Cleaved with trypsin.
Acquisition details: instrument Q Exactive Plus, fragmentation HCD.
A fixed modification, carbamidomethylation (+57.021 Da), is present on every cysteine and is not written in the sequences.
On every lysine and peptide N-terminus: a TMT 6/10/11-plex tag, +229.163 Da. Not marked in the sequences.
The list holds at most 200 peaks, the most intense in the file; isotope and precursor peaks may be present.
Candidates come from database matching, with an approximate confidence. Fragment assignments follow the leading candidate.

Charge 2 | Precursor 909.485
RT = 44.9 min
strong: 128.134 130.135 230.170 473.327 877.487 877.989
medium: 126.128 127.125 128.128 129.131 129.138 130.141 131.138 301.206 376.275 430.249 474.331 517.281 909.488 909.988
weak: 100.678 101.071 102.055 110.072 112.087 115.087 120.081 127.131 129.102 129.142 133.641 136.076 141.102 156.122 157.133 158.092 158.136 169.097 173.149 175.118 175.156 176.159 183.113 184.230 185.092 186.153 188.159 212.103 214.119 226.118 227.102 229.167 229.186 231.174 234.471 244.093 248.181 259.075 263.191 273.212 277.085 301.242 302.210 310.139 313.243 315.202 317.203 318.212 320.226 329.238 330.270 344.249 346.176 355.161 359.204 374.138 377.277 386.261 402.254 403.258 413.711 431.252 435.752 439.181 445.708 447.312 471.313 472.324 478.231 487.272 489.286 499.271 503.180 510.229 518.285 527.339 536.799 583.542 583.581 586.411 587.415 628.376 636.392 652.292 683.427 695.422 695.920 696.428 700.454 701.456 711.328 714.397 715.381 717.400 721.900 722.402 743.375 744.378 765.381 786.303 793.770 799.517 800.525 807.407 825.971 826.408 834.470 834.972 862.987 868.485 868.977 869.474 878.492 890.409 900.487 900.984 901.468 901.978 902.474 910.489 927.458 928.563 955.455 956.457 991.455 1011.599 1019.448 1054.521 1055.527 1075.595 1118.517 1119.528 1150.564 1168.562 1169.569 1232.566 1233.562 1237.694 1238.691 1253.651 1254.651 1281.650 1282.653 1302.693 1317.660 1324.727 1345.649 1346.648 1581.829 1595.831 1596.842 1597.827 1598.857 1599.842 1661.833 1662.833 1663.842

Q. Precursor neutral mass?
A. With 1.00728 as the proton mass, (m/z − 1.00728) × 2 = 1816.955 Da.

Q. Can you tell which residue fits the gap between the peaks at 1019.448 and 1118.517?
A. The spacing comes out at 99.069. That corresponds to valine (V), residue mass 99.068.

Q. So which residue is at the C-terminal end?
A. Lysine, symbol K.

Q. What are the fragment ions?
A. 376.28 -> y1 +K | 473.33 -> y2 +P | 586.41 -> y3 +L | 700.45 -> y4 +N | 799.52 -> y5 +V | 928.56 -> y6 +E | 1075.60 -> y7 +M[+15.9949] | 301.21 -> b1 +A | 430.25 -> b2 +E | 517.28 -> b3 +S | 743.38 -> b5 +PE | 890.41 -> b6 +M[+15.9949] | 1019.45 -> b7 +E | 1118.52 -> b8 +V | 1232.57 -> b9 +N | 1345.65 -> b10 +L | 683.43 -> y4-NH3 | 1011.60 -> y7-CH4SO | 1237.69 -> y9-CH4SO | 1324.73 -> y10-CH4SO | 499.27 -> b3-H2O | 826.41 -> b6-CH4SO | 955.46 -> b7-CH4SO | 1054.52 -> b8-CH4SO | 1168.56 -> b9-CH4SO | 1281.65 -> b10-CH4SO | 273.21 -> a1 | 402.25 -> a2 | 489.29 -> a3 | 715.38 -> a5 | 991.46 -> a7 | 1317.66 -> a10 | 877.49 -> precursor-CH4SO^2 | 900.49 -> precursor-H2O^2 | 909.49 -> precursor^2 | 185.09 -> internal SP | 214.12 -> internal VN | 227.10 -> internal PE | 259.08 -> internal EM[+15.9949]-H2O | 277.09 -> internal EM[+15.9949] | 374.14 -> internal PEM[+15.9949] | 503.18 -> internal PEM[+15.9949]E | 102.06 -> E immonium | 230.17 -> whole tag | 126.13 -> reporter ion | 127.13 -> reporter ion | 127.13 -> reporter ion | 128.13 -> reporter ion | 128.13 -> reporter ion | 129.13 -> reporter ion | 129.14 -> reporter ion | 129.14 -> reporter ion | 130.14 -> reporter ion | 130.14 -> reporter ion | 131.14 -> reporter ion | 231.17 -> whole tag 13C | 302.21 -> b1 13C | 377.28 -> y1 13C | 403.26 -> a2 13C | 431.25 -> b2 13C | 474.33 -> y2 13C | 518.29 -> b3 13C | 587.42 -> y3 13C | 701.46 -> y4 13C | 744.38 -> b5 13C | 800.53 -> y5 13C | 877.99 -> precursor-CH4SO^2 13C | 878.49 -> precursor-CH4SO^2 13C2 | 900.98 -> precursor-H2O^2 13C | 909.99 -> precursor^2 13C | 910.49 -> precursor^2 13C2 | 956.46 -> b7-CH4SO 13C | 1055.53 -> b8-CH4SO 13C | 1119.53 -> b8 13C | 1169.57 -> b9-CH4SO 13C | 1233.56 -> b9 13C | 1238.69 -> y9-CH4SO 13C | 1282.65 -> b10-CH4SO 13C | 1346.65 -> b10 13C

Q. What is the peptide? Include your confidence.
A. AESPEM[+15.9949]EVNLPK
Match confidence: 0.99

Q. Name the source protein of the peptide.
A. AHNAK nucleoprotein (Ahnak, E9Q616), residues 891 to 902.

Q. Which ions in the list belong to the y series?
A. y1, y2, y3, y4, y5, y6 and y7.

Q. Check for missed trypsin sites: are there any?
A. None were missed.